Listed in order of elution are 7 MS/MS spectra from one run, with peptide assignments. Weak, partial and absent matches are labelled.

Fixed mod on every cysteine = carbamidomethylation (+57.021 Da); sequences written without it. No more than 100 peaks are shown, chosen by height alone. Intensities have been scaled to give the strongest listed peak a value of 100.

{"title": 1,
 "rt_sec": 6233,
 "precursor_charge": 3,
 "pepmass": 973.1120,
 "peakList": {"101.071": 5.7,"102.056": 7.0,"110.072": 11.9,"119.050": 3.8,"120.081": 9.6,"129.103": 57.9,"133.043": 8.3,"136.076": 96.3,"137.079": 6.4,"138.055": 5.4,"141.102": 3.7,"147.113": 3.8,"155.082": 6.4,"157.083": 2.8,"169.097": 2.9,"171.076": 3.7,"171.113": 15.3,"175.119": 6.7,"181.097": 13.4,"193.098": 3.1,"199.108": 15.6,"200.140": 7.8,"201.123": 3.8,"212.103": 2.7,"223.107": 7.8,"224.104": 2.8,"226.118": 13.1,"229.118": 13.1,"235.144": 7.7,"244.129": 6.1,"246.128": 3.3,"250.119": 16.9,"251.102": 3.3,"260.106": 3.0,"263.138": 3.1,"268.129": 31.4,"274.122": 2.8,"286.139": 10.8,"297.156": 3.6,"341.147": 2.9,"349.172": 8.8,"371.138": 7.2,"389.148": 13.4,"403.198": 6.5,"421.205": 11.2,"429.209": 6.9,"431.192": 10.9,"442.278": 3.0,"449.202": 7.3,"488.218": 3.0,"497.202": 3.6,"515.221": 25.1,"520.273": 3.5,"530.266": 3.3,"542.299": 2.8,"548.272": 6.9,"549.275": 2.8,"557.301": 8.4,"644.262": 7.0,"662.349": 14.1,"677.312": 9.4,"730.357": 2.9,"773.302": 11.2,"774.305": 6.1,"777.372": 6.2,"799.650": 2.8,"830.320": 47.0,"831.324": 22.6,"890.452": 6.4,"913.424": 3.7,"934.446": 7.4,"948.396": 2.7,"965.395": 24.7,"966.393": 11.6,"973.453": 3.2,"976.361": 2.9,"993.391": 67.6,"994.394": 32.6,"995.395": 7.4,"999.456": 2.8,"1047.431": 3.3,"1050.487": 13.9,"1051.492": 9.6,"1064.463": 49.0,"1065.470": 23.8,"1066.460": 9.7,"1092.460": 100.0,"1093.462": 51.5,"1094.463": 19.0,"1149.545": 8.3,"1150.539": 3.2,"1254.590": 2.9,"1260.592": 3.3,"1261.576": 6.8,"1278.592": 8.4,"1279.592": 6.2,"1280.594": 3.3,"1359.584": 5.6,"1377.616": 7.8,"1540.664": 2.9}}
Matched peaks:
  102.056 imm. E
  133.043 imm. C(cam)
  136.076 imm. Y
  137.079 imm. Y isotope
  171.113 internal-PT-CO
  181.097 internal-PT-H2O
  199.108 internal-PT
  200.140 internal-AK
  201.123 internal-VE-CO
  223.107 internal-SY-CO
  229.118 internal-VE
  235.144 internal-YV-CO
  244.129 internal-DK
  246.128 internal-CL-CO
  251.102 internal-SY
  260.106 internal-VC
  263.138 internal-YV
  268.129 internal-PTS-H2O
  274.122 internal-CL
  286.139 internal-PTS
  349.172 y3
  371.138 internal-EVC-H2O
  389.148 internal-EVC
  429.209 internal-DKNA
  442.278 internal-KNAK
  449.202 internal-EGYV
  488.218 internal-VEVC
  497.202 b8++
  515.221 b4
  548.272 internal-PTSYV
  549.275 internal-PTSYV isotope
  644.262 b5
  662.349 y6
  677.312 internal-PTSYVE
  773.302 b6
  774.305 b6 isotope
  777.372 y7
  830.320 b7
  831.324 b7 isotope
  890.452 y8
  913.424 y16++
  965.395 a8
  966.393 a8 isotope
  976.361 b8-NH3
  993.391 b8
  994.394 b8 isotope
  995.395 b8 2nd isotope
  1050.487 y9
  1051.492 y9 isotope
  1064.463 a9
  1065.470 a9 isotope
  1092.460 b9
  1093.462 b9 isotope
  1094.463 b9 2nd isotope
  1149.545 y10
  1150.539 y10 isotope
  1260.592 y11-H2O
  1261.576 y11-NH3
  1278.592 y11
  1279.592 y11 isotope
  1280.594 y11 2nd isotope
  1359.584 b12-H2O
  1377.616 b12
  1540.664 b13
Proposed peptide: RNEDEEGYVPTSYVEVCLDKNAKDS
ID confidence: 99%

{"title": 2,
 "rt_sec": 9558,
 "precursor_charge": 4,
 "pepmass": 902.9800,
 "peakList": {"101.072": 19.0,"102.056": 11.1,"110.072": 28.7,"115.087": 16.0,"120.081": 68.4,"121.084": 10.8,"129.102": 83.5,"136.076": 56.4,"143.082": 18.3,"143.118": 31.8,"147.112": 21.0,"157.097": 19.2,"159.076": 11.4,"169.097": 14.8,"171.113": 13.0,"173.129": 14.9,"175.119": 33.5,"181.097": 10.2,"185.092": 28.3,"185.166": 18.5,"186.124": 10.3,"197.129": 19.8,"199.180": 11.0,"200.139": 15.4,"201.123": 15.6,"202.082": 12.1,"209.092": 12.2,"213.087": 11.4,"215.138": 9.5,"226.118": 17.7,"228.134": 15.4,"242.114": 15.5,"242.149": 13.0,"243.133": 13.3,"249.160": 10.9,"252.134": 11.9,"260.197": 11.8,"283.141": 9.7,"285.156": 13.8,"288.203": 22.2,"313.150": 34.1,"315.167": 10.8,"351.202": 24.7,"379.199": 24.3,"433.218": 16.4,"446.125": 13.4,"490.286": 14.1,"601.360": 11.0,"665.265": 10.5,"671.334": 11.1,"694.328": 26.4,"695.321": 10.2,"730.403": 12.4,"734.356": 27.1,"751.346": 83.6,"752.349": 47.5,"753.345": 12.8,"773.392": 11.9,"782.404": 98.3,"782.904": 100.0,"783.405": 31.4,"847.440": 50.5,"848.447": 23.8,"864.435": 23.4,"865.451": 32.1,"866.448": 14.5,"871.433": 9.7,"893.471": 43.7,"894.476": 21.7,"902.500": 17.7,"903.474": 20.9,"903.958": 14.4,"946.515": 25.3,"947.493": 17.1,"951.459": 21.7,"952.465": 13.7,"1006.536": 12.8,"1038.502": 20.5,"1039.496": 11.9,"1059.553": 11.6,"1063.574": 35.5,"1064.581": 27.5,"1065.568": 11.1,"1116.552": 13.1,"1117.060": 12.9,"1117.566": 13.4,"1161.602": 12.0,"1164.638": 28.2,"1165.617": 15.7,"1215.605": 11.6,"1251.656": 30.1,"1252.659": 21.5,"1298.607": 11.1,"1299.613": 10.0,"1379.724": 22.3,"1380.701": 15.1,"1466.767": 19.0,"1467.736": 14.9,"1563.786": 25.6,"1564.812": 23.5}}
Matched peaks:
  102.056 imm. E
  120.081 imm. F
  121.084 imm. F isotope
  136.076 imm. Y
  175.119 y1
  242.114 internal-PSG
  242.149 internal-AAV
  285.156 a3
  288.203 y2
  313.150 b3
  601.360 y5
  730.403 y6
  773.392 y15-H2O++
  782.404 y15++
  782.904 y15++ isotope
  783.405 y15++ 2nd isotope
  893.471 y7
  894.476 y7 isotope
  1063.574 y9
  1064.581 y9 isotope
  1116.552 b10
  1164.638 y10
  1165.617 y33+++
  1251.656 y11
  1252.659 y11 isotope
  1379.724 y13
  1563.786 y15
Proposed peptide: NPTVEVDLFTSKGLFRAAVPSGASTGIYEALELR
ID confidence: 90%

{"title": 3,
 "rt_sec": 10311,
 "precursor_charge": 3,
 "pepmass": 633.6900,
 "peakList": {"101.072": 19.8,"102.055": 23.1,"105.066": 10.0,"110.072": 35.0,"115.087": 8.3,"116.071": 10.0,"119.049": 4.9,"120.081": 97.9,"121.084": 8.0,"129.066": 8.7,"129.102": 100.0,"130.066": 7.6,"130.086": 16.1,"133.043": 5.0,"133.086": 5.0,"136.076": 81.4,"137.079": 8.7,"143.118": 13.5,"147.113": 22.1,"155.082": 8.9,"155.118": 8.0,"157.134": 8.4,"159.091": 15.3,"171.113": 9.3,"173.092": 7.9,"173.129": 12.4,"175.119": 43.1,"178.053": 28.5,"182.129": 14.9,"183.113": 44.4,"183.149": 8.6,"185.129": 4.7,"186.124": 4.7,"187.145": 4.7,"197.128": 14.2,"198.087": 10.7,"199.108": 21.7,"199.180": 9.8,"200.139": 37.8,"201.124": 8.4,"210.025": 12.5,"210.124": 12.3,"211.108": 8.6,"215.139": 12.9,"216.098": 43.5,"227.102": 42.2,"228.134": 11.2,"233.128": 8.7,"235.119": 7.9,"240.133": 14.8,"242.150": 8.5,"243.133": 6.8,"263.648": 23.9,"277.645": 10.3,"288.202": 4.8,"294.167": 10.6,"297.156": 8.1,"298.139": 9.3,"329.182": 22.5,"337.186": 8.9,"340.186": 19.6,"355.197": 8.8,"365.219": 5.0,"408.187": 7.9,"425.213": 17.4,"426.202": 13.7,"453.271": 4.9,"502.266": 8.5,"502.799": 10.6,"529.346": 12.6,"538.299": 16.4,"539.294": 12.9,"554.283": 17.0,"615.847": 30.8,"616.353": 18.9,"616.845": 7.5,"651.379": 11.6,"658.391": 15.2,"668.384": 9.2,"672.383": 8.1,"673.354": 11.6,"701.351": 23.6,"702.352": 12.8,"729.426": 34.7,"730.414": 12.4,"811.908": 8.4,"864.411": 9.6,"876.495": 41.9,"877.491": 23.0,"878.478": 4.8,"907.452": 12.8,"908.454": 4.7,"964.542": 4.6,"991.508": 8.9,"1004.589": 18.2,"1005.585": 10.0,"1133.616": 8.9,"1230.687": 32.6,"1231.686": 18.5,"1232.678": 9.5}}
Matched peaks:
  101.072 a1
  102.055 imm. E
  120.081 imm. F
  121.084 imm. F isotope
  175.119 y1
  200.139 a2
  210.124 b2-H2O
  211.108 b2-NH3
  228.134 b2
  288.202 y2
  297.156 b3-H2O
  298.139 b3-NH3
  329.182 internal-SQL
  337.186 internal-PEK-H2O
  340.186 internal-LPE
  355.197 internal-PEK
  365.219 y6++
  425.213 b4-H2O
  426.202 b4-NH3
  453.271 internal-LLPE
  502.266 internal-PEKF
  502.799 y8++
  529.346 y4
  538.299 b5-H2O
  615.847 y10++
  616.353 y10++ isotope
  651.379 b6-H2O
  658.391 y5
  672.383 y11++
  729.426 y6
  876.495 y7
  877.491 y7 isotope
  1004.589 y8
  1005.585 y8 isotope
  1230.687 y10
  1231.686 y10 isotope
Proposed peptide: QVSQLLPEKFAEQLIR
ID confidence: 90%

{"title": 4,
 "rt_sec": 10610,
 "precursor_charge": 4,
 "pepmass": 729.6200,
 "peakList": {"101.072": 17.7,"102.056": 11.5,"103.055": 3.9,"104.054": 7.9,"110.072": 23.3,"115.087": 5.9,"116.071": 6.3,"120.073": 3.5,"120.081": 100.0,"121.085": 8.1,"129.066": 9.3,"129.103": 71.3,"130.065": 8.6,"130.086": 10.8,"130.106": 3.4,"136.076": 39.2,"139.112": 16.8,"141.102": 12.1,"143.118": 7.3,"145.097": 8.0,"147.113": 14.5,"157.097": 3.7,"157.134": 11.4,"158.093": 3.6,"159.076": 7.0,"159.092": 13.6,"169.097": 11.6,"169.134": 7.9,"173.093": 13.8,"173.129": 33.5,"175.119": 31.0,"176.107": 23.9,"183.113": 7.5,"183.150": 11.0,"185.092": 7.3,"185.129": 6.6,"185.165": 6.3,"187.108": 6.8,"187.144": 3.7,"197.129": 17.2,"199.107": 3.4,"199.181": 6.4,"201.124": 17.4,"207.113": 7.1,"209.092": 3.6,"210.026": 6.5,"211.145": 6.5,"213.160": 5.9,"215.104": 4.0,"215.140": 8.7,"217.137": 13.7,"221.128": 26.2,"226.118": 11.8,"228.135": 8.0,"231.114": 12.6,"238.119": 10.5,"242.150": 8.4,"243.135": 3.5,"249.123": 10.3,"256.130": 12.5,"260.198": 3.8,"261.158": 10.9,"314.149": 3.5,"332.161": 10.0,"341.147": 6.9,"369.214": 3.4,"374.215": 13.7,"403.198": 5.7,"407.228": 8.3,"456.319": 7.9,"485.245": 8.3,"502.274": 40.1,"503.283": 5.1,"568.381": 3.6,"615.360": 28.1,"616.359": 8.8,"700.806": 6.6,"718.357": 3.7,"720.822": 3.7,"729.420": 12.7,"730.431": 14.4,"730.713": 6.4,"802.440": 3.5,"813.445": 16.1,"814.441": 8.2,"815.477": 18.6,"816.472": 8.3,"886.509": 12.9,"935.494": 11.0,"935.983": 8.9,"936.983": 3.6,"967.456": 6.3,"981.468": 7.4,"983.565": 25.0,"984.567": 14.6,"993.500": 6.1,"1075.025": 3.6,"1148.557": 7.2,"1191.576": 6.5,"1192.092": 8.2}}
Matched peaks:
  101.072 imm. Q
  102.056 imm. E
  104.054 imm. M
  110.072 imm. H
  120.081 imm. F
  121.085 imm. F isotope
  136.076 imm. Y
  158.093 y1-NH3
  175.119 y1
  221.128 a2
  231.114 b2-H2O
  238.119 internal-PAS-H2O
  249.123 b2
  256.130 internal-PAS
  332.161 b3-H2O
  369.214 internal-LPAS
  374.215 y3
  403.198 b4-H2O
  485.245 y4-NH3
  502.274 y4
  615.360 y5
  616.359 y5 isotope
  815.477 y7
  886.509 y8
  935.494 y16++
  983.565 y9
  984.567 y9 isotope
  1191.576 y20++
Proposed peptide: FTTALSFYDGYRHEMLPASLIQAQR
ID confidence: 90%

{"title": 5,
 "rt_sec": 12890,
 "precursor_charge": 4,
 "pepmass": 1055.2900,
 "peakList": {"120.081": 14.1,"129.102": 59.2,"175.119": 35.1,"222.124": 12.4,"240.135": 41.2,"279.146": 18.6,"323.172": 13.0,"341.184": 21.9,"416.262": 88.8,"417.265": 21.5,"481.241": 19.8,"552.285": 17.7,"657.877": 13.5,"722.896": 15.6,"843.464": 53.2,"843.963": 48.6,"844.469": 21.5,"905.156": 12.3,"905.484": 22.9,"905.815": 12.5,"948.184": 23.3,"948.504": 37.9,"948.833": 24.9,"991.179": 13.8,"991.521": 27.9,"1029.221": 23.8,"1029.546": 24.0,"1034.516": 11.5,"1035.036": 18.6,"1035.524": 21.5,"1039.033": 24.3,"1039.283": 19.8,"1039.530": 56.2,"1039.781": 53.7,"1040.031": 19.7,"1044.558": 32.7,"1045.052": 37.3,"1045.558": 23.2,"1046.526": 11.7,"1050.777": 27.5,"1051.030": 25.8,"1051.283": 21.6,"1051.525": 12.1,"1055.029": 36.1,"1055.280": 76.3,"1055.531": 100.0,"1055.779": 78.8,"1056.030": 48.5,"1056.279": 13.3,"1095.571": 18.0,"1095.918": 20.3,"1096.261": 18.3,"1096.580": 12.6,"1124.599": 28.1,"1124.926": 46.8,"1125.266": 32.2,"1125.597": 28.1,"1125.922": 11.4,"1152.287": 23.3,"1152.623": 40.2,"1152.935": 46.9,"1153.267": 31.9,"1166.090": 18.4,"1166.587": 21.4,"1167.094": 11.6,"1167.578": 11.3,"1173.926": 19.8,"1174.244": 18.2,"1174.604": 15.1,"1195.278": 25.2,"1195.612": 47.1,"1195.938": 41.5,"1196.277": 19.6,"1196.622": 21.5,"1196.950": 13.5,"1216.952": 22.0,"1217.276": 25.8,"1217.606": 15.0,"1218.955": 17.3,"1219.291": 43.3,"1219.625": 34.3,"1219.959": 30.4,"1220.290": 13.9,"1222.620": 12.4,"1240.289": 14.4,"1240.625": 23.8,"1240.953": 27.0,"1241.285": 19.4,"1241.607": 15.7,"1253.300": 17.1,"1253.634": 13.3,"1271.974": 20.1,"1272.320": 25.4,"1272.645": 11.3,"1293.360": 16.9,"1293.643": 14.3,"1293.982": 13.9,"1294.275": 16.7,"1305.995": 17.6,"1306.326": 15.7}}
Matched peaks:
  120.081 b2-H2O++
  175.119 y1
  240.135 b2-NH3
  341.184 b3-NH3
  416.262 y4
  417.265 y4 isotope
  657.877 y13++
  843.464 y16++
  843.963 y16++ isotope
  844.469 y16++ 2nd isotope
  905.156 y26+++
  905.484 y26+++ isotope
  905.815 y26+++ 2nd isotope
  948.184 y27+++
  991.179 y28+++
  991.521 y28+++ isotope
  1035.524 y20-H2O++
  1044.558 y20++
  1045.052 y20++ isotope
  1045.558 y20++ 2nd isotope
  1050.777 parent-H2O++++
  1051.030 parent-NH3++++
  1051.283 parent-NH3++++ isotope
  1095.571 y31+++
  1124.599 y32+++
  1124.926 y32+++ isotope
  1125.266 y32+++ 2nd isotope
  1125.597 y32+++ 3rd isotope
  1166.090 y23++
  1166.587 y23++ isotope
  1167.094 y23++ 2nd isotope
  1222.620 y24++
Proposed peptide: QKTGTAEMSSILEERILGADTSVDLEETGRVLSIGDGIAR
ID confidence: 99%

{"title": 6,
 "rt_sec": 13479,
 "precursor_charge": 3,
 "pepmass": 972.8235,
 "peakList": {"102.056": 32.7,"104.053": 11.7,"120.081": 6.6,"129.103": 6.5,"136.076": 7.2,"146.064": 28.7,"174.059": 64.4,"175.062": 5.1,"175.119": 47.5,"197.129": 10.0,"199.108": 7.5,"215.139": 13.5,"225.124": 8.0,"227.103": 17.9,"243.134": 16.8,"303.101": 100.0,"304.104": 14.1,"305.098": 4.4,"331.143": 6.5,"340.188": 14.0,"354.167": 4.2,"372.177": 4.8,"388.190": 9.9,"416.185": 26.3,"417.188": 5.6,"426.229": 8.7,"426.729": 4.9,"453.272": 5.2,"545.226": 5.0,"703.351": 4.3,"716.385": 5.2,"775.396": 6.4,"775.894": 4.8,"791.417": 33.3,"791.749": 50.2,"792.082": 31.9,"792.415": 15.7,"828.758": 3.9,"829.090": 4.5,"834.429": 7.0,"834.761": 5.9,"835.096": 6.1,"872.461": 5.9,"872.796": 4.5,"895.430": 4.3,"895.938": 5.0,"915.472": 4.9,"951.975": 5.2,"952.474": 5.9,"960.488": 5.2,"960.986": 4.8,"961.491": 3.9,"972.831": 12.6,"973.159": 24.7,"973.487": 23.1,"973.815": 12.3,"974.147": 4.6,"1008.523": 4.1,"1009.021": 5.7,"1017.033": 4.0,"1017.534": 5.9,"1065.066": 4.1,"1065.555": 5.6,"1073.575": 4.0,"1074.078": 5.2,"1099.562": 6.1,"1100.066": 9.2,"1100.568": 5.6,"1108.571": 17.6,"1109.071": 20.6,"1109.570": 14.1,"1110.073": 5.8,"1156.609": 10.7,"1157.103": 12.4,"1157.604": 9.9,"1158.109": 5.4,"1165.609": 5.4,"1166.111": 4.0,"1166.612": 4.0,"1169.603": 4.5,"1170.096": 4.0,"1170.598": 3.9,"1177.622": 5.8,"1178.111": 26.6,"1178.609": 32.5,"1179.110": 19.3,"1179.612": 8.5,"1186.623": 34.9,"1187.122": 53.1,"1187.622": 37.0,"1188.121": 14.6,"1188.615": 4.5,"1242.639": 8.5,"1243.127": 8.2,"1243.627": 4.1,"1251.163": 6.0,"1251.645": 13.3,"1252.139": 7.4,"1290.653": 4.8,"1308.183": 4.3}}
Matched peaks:
  102.056 imm. E
  104.053 imm. M
  136.076 imm. Y
  146.064 a1
  174.059 b1
  175.062 b1 isotope
  175.119 y1
  199.108 internal-EP-CO
  215.139 internal-EL-CO
  225.124 internal-EL-H2O
  227.103 internal-EP
  243.134 internal-EL
  303.101 b2
  304.104 b2 isotope
  340.188 internal-LEP
  354.167 internal-ELE-H2O
  372.177 internal-ELE
  388.190 a3
  416.185 b3
  417.188 b3 isotope
  426.229 y7++
  426.729 y7++ isotope
  453.272 internal-PELL
  545.226 b4
  775.396 y13++
  775.894 y13++ isotope
  834.429 y7-NH3
  895.430 y15-NH3++
  895.938 y15-NH3++ isotope
  951.975 y16-NH3++
  952.474 y16-NH3++ isotope
  960.488 y16++
  960.986 y16++ isotope
  961.491 y16++ 2nd isotope
  1008.523 y17-NH3++
  1009.021 y17-NH3++ isotope
  1017.033 y17++
  1017.534 y17++ isotope
  1065.066 y18-NH3++
  1073.575 y18++
  1074.078 y18++ isotope
  1177.622 y20-H2O++
  1178.111 y20-NH3++
  1178.609 y20-NH3++ isotope
  1179.110 y20-NH3++ 2nd isotope
  1179.612 y20-NH3++ 3rd isotope
  1186.623 y20++
  1187.122 y20++ isotope
  1187.622 y20++ 2nd isotope
  1188.121 y20++ 3rd isotope
  1242.639 y21-NH3++
Proposed peptide: (ac)-MELEPELLLQEARENVEAAQSYRR
ID confidence: 99%

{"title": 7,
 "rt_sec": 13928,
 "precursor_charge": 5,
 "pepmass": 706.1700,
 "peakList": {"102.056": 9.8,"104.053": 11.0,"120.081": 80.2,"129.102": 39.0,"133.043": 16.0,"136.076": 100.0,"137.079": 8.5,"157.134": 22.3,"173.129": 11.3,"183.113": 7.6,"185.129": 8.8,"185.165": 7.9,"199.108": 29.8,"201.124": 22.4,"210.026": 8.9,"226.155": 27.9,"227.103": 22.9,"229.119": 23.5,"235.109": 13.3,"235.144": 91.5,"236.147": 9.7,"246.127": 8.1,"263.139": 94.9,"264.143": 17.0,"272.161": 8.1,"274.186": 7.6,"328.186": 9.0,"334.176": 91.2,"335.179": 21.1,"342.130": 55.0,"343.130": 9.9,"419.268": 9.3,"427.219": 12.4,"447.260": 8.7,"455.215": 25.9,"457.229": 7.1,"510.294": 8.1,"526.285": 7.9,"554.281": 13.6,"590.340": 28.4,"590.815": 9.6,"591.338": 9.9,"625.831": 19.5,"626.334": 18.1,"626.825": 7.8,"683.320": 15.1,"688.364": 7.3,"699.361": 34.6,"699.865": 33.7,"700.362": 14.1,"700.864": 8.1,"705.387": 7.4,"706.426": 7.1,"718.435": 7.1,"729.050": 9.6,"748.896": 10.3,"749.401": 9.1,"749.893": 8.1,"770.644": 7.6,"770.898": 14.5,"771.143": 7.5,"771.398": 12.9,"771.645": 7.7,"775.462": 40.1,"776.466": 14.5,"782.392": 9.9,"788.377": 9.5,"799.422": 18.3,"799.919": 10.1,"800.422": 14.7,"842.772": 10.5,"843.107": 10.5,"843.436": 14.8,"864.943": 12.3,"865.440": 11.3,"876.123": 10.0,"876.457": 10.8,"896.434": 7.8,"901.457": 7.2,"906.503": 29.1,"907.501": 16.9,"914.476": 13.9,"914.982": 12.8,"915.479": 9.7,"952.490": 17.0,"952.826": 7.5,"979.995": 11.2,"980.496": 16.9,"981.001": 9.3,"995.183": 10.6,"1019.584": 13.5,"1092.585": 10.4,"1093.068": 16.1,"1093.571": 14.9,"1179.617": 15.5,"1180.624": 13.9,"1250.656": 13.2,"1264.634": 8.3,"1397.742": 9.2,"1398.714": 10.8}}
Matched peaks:
  102.056 imm. E
  104.053 imm. M
  120.081 imm. F
  133.043 imm. C(cam)
  136.076 imm. Y
  137.079 imm. Y isotope
  157.134 internal-AL-CO
  173.129 internal-TV-CO
  183.113 internal-TV-H2O
  185.129 internal-AL
  199.108 internal-PE-CO
  201.124 internal-TV
  226.155 internal-PK
  227.103 internal-PE
  229.119 internal-DL
  235.109 internal-YA
  235.144 a2
  236.147 a2 isotope
  263.139 b2
  264.143 b2 isotope
  274.186 y2
  328.186 internal-DLV
  334.176 b3
  335.179 b3 isotope
  342.130 internal-PED
  343.130 internal-PED isotope
  419.268 a4
  447.260 b4
  455.215 internal-LPED
  457.229 internal-EDLV
  510.294 y9++
  554.281 internal-PEDLV
  590.340 y5
  625.831 y11++
  626.334 y11++ isotope
  683.320 internal-PEDLVE
  699.361 y12++
  699.865 y12++ isotope
  700.362 y12++ 2nd isotope
  700.864 y12++ 3rd isotope
  718.435 y6
  748.896 y13++
  749.401 y13++ isotope
  775.462 y7
  776.466 y7 isotope
  788.377 b7
  799.422 y14++
  799.919 y14++ isotope
  800.422 y14++ 2nd isotope
  842.772 y22+++
  843.107 y22+++ isotope
  843.436 y22+++ 2nd isotope
  864.943 y15++
  865.440 y15++ isotope
  901.457 b8
  906.503 y8
  907.501 y8 isotope
  914.476 y16++
  914.982 y16++ isotope
  915.479 y16++ 2nd isotope
  979.995 y17++
  980.496 y17++ isotope
  981.001 y17++ 2nd isotope
  1019.584 y9
  1092.585 y19++
  1179.617 y10
  1180.624 y10 isotope
  1250.656 y11
  1397.742 y12
Proposed peptide: VYALPEDLVEVNPKMVMTVFACLMGKGMKRV via the M+1 peak
ID confidence: 70%
Also possible: VYALPEDLVEVN(deam)PKMVMTVFACLMGKGMKRV [20%]

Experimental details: Species sampled: Homo sapiens. Sample details: material: peripheral blood mononuclear cells; treatment: untreated control; extract: cytoplasmic proteins; method: LC-MS/MS, Q Exactive. Fragmentation was carried out by HCD.